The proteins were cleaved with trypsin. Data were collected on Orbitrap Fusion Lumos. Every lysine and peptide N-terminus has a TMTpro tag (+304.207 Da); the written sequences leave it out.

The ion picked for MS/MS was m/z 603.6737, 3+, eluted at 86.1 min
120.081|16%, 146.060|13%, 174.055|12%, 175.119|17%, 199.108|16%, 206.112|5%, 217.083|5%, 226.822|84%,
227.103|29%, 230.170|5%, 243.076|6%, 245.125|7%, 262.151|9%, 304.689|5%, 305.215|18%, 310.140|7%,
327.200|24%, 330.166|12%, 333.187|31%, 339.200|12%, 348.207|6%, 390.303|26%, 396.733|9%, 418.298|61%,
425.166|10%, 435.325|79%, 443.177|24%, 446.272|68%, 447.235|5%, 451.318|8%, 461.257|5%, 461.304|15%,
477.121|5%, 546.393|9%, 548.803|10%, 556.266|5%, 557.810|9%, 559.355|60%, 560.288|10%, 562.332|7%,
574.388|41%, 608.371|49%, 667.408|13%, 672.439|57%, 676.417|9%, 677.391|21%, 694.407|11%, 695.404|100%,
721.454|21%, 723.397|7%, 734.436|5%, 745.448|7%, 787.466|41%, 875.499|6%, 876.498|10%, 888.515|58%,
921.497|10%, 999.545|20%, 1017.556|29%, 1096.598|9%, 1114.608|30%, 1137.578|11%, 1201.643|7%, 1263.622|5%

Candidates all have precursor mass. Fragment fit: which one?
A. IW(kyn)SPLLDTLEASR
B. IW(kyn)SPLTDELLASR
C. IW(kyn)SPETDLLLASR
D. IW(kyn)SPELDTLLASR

IW(kyn)SPETDLLLASR, labeled C. b and y ions matched in the spectrum: 10 for A, 12 for B, 17 for C and 14 for D.

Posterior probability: 0.90
Assignments: 175.119 -> y1, 262.151 -> y2, 333.187 -> y3, 446.272 -> y4, 559.355 -> y5, 672.439 -> y6, 787.466 -> y7, 888.515 -> y8, 1017.556 -> y9, 1114.608 -> y10, 557.810 -> y10++, 1201.643 -> y11, 418.298 -> b1, 608.371 -> b2, 695.404 -> b3, 921.497 -> b5, 1137.578 -> b7, 245.125 -> y2-NH3, 999.545 -> y9-H2O, 1096.598 -> y10-H2O, 548.803 -> y10-H2O++, 677.391 -> b3-H2O, 390.303 -> a1, 667.408 -> a3, 199.108 -> internal PE-CO, 217.083 -> internal TD, 227.103 -> internal PE, 330.166 -> internal TDL, 443.177 -> internal PETD, 305.215 -> tag ion